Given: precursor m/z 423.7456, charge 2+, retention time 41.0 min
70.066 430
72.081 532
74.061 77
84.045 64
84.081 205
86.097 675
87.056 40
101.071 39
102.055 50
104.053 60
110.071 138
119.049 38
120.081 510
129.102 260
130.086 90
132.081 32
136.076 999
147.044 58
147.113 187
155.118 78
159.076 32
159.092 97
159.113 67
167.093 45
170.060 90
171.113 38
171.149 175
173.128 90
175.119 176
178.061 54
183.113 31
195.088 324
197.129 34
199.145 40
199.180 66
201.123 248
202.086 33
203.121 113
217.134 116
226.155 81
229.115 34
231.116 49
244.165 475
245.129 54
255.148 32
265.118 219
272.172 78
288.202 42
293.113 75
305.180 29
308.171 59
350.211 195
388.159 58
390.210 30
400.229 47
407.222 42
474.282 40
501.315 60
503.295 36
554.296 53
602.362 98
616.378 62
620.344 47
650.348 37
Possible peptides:
  FPTNVIR, probability 95%
Share of listed intensity explained: 36% | Backbone bonds with an ion: 5 of 6 | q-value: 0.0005 | Precursor neutral mass: 845.477 Da
Assignments: imm L/I = 86.097, imm V = 72.081, imm F = 120.081, imm P = 70.066, y6^2+ = 350.211, y1 = 175.119, a2 = 217.134, y5 = 602.362, imm T = 74.061, y4 = 501.315, b2 = 245.129, y2 = 288.202, imm N = 87.056

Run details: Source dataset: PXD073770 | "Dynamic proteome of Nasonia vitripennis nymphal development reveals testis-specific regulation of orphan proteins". Source organism: Nasonia vitripennis. Cleaved with trypsin. MS instrument: Q Exactive HF.